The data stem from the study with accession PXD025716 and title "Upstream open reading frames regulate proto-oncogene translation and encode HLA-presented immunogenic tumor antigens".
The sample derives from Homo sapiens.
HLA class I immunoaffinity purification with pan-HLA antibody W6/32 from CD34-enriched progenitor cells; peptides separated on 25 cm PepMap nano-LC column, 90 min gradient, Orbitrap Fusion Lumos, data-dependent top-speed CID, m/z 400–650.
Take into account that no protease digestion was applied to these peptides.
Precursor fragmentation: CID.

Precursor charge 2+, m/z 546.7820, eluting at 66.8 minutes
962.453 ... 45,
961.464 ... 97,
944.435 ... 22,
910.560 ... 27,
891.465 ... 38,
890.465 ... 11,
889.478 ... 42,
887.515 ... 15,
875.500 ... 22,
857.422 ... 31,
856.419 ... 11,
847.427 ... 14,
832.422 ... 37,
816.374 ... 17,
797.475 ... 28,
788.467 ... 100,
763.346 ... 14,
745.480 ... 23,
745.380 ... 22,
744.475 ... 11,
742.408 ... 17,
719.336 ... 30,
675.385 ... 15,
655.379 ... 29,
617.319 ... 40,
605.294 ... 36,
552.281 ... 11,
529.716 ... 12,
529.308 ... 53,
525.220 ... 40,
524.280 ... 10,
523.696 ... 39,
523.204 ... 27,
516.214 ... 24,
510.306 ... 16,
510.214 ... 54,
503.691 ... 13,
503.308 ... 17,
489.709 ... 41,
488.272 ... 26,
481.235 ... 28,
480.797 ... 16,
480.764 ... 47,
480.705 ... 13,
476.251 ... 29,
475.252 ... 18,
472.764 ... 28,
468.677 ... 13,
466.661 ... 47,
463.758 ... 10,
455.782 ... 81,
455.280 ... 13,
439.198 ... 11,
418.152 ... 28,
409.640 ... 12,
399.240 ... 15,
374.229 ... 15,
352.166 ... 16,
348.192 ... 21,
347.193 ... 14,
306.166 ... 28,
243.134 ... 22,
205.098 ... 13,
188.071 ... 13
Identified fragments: y3 (374.229); y4 (488.272); y5 (617.319); y6 (745.380); b3 (348.192); b4 (476.251); b5 (605.294); b6 (719.336); b7 (832.422); b8 (961.464); y2-H2O (243.134); b8-NH3 (944.435)
Ranked matches:
1. AYIQENLEL | secure, 99%
Modifications: none
Precursor mass error: -0.4 ppm
Explained intensity: 23%
Measured neutral mass: 1091.549 Da
Stretches of unproven order: A1-I3